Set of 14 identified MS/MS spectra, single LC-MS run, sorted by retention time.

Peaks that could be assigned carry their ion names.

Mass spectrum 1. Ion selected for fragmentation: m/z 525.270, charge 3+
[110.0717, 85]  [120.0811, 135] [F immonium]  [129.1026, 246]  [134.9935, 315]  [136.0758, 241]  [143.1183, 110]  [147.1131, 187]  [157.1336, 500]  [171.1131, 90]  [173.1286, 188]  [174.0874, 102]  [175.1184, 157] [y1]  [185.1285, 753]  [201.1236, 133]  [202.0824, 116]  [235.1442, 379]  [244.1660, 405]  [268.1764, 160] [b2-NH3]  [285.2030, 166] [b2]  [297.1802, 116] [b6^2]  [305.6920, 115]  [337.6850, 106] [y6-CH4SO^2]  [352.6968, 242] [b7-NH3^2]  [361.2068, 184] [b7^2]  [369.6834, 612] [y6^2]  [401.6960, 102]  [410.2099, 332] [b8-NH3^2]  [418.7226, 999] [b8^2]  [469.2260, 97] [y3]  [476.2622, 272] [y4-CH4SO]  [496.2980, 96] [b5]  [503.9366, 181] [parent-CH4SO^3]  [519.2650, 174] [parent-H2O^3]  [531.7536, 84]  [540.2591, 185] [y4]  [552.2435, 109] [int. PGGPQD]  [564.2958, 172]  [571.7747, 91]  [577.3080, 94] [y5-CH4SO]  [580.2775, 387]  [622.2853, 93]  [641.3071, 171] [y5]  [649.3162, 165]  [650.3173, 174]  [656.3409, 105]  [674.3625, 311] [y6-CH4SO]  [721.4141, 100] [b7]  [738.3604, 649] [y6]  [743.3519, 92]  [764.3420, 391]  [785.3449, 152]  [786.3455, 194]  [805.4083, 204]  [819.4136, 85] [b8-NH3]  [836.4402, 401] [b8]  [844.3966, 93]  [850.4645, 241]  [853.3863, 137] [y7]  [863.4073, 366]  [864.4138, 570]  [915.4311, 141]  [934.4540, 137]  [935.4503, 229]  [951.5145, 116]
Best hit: KRPGGPQDPTAFM(+15.99)R
Assignment confidence: 0.99
Monoisotopic mass: 1572.7831 Da
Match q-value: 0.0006

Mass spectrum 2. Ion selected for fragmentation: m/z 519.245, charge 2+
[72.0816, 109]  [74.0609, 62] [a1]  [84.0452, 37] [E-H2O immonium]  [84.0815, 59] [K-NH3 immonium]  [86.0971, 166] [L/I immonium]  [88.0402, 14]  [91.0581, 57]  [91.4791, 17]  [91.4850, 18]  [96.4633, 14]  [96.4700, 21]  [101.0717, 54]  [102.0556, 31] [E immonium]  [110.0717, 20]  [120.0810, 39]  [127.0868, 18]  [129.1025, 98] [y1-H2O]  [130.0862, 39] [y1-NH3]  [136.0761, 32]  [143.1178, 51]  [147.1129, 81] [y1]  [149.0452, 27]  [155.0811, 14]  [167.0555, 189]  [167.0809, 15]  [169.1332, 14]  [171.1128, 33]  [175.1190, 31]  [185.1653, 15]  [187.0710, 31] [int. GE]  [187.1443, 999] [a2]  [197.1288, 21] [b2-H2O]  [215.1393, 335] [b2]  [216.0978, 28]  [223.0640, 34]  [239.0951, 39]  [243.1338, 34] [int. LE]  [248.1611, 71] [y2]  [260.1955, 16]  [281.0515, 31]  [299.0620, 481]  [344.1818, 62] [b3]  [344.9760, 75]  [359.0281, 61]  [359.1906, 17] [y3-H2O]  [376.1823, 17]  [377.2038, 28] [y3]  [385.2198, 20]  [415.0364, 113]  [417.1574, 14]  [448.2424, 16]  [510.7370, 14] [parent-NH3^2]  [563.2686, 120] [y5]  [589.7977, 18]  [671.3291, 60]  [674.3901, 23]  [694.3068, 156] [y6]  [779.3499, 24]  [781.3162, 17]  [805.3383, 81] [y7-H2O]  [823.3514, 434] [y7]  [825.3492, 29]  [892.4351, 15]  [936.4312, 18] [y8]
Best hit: TLEMGEETK
Assignment confidence: 0.99
Monoisotopic mass: 1036.4747 Da
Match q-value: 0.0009

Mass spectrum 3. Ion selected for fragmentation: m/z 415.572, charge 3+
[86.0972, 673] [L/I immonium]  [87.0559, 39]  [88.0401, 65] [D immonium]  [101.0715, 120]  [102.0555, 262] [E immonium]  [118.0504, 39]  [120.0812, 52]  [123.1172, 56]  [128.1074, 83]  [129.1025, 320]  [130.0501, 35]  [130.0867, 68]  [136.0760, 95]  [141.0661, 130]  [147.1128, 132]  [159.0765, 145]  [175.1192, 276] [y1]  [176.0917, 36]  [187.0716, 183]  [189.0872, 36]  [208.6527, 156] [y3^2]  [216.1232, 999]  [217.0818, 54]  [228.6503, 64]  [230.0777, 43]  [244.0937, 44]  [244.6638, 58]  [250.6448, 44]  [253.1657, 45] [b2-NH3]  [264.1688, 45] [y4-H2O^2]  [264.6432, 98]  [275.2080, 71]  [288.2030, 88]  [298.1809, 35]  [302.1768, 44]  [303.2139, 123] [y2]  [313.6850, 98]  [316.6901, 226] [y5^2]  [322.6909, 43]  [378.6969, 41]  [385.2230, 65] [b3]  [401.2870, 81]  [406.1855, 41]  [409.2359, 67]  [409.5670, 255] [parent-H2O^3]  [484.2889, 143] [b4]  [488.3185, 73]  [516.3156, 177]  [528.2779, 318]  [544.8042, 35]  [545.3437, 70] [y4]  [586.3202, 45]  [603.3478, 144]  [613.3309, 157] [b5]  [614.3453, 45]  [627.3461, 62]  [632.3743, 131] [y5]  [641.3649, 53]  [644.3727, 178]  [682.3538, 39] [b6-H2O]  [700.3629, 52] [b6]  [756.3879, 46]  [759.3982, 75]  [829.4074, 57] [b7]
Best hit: LRDVESELKR
Assignment confidence: 0.99
Monoisotopic mass: 1243.6884 Da
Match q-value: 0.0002

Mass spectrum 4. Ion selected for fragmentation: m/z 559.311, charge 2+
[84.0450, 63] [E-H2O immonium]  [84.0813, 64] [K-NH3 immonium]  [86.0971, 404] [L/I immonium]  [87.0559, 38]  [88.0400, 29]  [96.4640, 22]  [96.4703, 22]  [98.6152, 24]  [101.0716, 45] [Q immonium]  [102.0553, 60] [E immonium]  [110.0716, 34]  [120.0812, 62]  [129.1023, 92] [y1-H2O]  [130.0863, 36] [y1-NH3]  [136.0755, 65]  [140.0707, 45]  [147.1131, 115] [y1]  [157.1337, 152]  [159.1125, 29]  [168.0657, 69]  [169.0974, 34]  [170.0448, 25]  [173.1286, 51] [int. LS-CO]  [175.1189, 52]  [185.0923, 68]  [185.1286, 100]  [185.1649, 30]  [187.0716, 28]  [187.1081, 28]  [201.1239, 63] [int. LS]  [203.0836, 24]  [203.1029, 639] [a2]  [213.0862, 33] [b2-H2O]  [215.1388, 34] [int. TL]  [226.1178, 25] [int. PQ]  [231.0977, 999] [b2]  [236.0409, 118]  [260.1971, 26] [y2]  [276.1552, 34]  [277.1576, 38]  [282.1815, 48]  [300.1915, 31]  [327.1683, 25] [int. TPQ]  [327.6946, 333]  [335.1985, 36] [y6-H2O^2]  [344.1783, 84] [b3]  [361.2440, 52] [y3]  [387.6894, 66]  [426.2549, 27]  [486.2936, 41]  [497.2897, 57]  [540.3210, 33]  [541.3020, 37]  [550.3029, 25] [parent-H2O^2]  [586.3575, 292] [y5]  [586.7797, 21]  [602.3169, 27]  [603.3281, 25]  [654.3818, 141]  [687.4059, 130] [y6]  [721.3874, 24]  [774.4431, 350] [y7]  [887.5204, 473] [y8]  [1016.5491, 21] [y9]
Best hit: TELSTPQTLK
Assignment confidence: 0.99
Monoisotopic mass: 1116.6027 Da
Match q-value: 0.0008

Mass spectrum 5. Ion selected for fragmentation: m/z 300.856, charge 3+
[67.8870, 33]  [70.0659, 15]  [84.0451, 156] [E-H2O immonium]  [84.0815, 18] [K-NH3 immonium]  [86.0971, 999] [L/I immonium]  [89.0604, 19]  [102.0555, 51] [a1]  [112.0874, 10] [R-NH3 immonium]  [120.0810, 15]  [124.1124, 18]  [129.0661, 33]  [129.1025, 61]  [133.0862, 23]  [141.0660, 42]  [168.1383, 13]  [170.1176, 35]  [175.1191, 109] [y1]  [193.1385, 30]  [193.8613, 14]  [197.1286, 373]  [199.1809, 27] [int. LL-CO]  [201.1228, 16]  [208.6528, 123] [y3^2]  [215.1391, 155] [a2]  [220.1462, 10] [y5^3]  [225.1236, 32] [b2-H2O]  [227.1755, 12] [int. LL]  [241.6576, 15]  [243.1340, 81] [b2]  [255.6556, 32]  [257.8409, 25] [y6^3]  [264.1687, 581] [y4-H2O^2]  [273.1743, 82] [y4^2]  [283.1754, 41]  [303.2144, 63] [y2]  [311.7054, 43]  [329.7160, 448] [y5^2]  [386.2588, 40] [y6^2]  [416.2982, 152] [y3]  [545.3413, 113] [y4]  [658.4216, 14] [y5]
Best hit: ELLELKR
Assignment confidence: 0.95
Monoisotopic mass: 899.5440 Da
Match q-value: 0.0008

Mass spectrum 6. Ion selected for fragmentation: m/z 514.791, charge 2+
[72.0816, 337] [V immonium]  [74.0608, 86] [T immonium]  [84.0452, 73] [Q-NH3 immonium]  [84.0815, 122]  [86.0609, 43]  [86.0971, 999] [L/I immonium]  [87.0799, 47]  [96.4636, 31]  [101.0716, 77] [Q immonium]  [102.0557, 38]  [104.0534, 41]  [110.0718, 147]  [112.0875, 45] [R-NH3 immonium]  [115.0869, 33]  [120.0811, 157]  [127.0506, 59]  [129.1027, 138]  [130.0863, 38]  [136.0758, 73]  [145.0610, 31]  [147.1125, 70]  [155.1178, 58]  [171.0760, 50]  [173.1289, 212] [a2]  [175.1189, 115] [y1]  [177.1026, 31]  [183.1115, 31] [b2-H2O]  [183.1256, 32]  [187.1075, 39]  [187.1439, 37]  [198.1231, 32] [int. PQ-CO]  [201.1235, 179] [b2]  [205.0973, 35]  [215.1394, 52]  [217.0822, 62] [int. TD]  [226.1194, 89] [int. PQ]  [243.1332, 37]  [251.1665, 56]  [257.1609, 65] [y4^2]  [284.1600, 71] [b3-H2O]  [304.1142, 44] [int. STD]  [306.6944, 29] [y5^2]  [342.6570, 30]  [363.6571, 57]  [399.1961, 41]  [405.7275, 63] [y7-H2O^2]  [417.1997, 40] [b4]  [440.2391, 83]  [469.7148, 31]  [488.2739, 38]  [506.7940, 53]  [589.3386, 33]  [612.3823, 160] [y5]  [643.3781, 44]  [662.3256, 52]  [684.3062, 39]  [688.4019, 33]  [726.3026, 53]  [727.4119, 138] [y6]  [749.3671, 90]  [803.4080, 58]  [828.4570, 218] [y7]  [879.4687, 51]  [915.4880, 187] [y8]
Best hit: LSTDVPQIR
Assignment confidence: 0.99
Monoisotopic mass: 1027.5662 Da
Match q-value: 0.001

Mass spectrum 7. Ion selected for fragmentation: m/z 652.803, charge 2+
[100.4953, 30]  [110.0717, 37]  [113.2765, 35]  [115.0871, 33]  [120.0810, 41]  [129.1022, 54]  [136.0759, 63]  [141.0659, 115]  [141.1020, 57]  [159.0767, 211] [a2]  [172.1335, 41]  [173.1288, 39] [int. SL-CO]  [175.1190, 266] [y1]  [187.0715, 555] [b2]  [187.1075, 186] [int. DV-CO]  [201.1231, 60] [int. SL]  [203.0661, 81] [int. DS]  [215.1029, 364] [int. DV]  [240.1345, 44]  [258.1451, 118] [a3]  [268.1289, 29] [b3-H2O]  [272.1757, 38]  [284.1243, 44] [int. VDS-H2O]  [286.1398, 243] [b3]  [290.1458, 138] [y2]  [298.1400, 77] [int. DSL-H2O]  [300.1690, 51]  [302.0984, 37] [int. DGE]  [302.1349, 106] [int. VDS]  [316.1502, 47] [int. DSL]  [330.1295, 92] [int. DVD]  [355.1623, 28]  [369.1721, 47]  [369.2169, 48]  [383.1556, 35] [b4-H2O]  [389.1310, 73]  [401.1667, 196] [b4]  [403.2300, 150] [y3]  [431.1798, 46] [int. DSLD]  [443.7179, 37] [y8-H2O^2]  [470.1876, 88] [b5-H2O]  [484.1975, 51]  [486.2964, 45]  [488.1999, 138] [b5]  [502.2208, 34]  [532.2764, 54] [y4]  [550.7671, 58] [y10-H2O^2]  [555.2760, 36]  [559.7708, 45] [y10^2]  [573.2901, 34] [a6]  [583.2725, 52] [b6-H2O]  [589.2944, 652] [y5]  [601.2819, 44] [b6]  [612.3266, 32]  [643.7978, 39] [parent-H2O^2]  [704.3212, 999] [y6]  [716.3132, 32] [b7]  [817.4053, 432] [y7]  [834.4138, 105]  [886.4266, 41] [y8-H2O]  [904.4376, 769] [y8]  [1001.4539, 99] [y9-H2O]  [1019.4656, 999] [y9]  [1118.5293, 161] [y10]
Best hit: ADVDSLDGEIDR
Assignment confidence: 0.99
Monoisotopic mass: 1303.5892 Da
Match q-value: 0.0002

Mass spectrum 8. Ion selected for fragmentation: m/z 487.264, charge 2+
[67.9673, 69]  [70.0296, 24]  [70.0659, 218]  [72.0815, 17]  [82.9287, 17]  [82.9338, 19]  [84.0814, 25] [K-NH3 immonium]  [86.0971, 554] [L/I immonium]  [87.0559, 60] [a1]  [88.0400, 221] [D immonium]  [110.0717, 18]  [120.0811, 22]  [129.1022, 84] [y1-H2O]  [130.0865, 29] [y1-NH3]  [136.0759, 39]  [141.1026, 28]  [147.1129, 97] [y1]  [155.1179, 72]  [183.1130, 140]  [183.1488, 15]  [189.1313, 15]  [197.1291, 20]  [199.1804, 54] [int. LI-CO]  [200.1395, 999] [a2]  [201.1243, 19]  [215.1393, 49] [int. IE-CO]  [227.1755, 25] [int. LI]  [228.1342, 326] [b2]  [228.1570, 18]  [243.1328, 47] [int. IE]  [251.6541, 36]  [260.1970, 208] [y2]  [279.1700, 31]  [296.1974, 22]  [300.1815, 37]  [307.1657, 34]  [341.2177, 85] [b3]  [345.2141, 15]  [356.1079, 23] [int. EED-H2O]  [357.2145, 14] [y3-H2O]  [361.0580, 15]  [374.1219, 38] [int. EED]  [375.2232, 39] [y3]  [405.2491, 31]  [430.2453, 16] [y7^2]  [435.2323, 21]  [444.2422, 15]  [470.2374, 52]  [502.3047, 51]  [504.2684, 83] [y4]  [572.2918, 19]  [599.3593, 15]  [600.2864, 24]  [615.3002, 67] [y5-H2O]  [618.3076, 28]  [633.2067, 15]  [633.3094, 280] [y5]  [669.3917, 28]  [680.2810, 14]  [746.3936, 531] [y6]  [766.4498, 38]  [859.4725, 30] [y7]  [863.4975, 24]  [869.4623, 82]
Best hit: NLIEEDLK
Assignment confidence: 0.99
Monoisotopic mass: 972.5128 Da
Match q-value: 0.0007
Further peaks fit a co-eluting peptide: LPPPPPPPPVQPTK, 3+, precursor 487.95. Ions: y3 345.2141, b4 405.2491, b5 502.3047, b6 599.3593, y6 669.3917, y7 766.4498, y8 863.4975

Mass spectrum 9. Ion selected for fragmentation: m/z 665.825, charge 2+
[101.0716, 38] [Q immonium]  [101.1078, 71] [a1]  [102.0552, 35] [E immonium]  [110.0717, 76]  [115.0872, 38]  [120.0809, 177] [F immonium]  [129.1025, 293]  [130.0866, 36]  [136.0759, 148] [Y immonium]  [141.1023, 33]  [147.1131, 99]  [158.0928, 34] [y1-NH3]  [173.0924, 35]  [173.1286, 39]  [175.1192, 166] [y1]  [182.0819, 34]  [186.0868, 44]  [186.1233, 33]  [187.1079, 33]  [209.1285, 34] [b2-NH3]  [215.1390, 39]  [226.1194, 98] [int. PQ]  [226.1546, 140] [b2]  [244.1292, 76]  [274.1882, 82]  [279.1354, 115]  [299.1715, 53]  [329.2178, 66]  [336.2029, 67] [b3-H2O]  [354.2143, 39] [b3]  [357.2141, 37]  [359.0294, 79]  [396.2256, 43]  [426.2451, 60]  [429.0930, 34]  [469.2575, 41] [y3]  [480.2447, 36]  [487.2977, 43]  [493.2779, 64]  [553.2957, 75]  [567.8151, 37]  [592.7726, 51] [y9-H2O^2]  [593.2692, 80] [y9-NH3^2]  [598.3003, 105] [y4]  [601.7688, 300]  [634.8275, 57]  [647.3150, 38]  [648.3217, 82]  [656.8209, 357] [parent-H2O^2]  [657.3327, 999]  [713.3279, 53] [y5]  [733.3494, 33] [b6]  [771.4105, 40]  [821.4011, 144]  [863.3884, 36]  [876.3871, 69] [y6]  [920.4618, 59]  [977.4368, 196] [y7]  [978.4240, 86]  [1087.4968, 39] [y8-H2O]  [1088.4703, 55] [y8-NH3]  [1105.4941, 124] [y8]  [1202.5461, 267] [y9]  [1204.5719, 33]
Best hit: KPQTYDEFFR
Assignment confidence: 0.99
Monoisotopic mass: 1329.6354 Da
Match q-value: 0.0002

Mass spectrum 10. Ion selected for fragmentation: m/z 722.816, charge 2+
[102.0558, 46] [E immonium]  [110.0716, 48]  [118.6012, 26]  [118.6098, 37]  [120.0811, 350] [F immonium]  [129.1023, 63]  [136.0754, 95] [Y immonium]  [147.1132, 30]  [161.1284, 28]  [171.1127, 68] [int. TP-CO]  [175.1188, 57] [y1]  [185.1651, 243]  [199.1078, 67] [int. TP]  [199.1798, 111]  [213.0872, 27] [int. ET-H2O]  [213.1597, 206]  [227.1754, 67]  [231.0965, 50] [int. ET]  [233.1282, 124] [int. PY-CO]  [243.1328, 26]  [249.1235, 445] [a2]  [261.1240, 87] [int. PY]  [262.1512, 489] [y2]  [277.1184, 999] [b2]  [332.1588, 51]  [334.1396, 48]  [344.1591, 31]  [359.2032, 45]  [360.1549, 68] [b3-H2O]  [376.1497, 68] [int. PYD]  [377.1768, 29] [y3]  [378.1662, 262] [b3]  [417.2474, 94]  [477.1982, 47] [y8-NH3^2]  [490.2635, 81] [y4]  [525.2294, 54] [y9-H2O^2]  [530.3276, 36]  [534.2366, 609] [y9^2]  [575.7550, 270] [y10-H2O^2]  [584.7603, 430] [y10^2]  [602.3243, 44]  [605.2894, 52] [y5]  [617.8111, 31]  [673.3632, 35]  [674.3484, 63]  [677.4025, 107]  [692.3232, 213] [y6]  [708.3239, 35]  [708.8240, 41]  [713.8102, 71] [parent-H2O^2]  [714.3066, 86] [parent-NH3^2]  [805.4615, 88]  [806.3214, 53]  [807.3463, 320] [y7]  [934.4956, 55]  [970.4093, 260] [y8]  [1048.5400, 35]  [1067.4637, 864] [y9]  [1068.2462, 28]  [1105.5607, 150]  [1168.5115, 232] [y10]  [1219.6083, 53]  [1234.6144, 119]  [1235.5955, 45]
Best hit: FETPYDSDIDSR
Assignment confidence: 0.99
Monoisotopic mass: 1443.6154 Da
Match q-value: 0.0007

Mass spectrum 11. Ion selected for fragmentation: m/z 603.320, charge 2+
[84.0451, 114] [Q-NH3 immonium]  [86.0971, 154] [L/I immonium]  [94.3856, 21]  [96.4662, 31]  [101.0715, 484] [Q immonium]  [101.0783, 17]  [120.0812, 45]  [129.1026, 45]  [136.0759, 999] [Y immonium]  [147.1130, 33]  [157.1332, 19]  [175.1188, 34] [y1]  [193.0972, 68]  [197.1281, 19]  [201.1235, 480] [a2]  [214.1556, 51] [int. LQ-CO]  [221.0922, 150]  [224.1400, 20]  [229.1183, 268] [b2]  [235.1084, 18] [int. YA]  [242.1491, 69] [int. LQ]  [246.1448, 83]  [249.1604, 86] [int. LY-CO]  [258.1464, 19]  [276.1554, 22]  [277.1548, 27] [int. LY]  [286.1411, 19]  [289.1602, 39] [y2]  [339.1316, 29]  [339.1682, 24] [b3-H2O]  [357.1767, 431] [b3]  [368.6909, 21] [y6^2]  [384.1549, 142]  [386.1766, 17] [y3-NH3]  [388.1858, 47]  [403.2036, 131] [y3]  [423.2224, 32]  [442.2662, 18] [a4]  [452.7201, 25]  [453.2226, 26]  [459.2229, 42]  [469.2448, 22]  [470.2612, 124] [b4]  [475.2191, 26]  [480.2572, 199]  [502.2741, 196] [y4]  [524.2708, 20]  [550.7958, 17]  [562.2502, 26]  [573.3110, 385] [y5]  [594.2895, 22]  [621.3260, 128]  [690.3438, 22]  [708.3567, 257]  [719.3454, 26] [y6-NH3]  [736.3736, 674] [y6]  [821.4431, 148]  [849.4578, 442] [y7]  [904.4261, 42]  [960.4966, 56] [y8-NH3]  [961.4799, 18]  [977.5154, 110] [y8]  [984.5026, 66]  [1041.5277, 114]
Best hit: DLQLYAVNNR
Assignment confidence: 0.99
Monoisotopic mass: 1204.6200 Da
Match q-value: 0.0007

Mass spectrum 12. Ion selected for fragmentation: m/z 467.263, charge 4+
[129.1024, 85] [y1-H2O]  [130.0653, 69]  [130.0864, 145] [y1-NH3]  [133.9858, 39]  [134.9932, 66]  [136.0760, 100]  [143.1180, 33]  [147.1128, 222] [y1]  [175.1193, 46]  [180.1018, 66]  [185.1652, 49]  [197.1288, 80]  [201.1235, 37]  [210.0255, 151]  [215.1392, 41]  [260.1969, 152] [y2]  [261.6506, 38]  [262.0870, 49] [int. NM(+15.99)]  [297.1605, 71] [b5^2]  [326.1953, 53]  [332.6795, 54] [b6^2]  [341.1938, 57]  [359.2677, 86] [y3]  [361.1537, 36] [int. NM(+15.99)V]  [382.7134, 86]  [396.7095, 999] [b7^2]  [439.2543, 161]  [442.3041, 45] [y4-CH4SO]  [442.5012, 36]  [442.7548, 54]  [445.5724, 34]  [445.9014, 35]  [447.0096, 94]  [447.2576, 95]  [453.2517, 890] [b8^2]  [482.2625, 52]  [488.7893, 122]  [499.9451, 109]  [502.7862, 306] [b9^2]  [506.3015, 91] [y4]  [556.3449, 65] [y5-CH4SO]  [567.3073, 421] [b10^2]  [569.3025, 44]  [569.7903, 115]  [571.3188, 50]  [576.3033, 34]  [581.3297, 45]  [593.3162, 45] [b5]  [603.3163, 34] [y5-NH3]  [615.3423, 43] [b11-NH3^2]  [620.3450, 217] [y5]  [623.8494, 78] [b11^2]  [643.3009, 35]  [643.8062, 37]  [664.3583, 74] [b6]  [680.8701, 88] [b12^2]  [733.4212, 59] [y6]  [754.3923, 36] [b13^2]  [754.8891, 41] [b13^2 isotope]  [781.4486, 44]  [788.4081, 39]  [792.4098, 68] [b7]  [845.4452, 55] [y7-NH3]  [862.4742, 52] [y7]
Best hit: LRGEHAQLVELNM(+15.99)VLK
Assignment confidence: 0.99
Monoisotopic mass: 1865.0193 Da
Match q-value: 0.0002

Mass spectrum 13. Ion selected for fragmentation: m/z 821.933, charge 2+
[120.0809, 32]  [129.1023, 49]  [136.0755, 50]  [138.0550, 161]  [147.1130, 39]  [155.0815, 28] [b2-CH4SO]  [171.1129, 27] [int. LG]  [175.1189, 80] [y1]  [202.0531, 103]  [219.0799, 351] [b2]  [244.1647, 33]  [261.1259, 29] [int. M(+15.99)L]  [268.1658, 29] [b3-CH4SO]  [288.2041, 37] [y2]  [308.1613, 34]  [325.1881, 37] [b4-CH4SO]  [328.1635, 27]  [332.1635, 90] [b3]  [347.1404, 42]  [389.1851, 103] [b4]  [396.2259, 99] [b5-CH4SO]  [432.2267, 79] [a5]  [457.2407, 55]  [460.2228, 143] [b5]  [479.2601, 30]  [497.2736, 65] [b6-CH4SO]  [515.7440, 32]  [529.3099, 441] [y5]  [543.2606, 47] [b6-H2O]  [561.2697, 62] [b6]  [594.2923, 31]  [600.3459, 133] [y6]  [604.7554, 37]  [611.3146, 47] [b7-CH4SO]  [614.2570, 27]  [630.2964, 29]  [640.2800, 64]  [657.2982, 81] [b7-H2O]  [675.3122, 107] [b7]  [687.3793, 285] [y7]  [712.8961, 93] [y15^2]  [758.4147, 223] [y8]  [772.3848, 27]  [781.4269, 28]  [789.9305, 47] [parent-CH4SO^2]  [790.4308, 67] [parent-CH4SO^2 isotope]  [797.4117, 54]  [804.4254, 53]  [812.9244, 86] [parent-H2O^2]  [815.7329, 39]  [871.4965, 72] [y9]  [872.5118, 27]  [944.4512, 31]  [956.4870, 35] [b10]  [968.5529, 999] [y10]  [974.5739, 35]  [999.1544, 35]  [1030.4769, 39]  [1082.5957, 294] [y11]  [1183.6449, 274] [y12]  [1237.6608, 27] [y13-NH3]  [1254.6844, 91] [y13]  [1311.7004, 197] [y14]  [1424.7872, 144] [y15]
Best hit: AM(+15.99)LGATNPLASAPGSIR
Assignment confidence: 0.99
Monoisotopic mass: 1641.8508 Da
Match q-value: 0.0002

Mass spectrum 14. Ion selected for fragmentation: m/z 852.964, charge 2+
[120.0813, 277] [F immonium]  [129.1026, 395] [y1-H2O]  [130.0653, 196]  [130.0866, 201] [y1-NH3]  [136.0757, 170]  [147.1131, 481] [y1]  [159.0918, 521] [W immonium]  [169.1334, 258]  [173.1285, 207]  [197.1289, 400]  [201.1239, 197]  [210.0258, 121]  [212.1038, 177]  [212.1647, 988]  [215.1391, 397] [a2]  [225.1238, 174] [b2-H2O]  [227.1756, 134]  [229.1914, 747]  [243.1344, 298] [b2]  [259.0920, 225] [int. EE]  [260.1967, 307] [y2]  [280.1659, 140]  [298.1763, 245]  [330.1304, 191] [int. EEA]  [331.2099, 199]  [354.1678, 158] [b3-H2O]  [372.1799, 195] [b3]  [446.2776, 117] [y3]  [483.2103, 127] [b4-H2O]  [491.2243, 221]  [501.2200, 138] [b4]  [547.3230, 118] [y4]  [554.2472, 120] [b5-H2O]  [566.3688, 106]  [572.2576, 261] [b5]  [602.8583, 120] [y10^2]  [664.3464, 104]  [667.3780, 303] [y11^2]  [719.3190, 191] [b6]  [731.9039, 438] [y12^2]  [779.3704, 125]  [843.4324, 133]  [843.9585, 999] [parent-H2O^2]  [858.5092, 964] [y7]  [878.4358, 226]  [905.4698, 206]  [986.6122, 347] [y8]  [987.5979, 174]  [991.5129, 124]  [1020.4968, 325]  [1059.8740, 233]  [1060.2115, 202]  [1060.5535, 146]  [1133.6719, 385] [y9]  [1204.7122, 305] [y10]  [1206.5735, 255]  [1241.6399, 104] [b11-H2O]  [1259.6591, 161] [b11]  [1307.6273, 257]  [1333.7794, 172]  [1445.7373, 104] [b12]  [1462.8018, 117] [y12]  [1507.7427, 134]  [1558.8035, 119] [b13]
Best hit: ELEEAFKPLTTWLK
Assignment confidence: 0.99
Monoisotopic mass: 1703.9134 Da
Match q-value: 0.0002

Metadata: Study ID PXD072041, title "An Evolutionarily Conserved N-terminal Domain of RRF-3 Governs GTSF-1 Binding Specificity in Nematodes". Species listed for the study: Caenorhabditis briggsae and Pristionchus pacificus. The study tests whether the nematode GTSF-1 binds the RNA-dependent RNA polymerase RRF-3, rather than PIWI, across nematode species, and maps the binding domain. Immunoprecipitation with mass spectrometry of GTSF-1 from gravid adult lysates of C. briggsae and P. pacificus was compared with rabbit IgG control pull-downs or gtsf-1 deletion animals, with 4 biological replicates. The protease here was trypsin. Fragment spectra were generated by HCD and measured on Q Exactive Plus.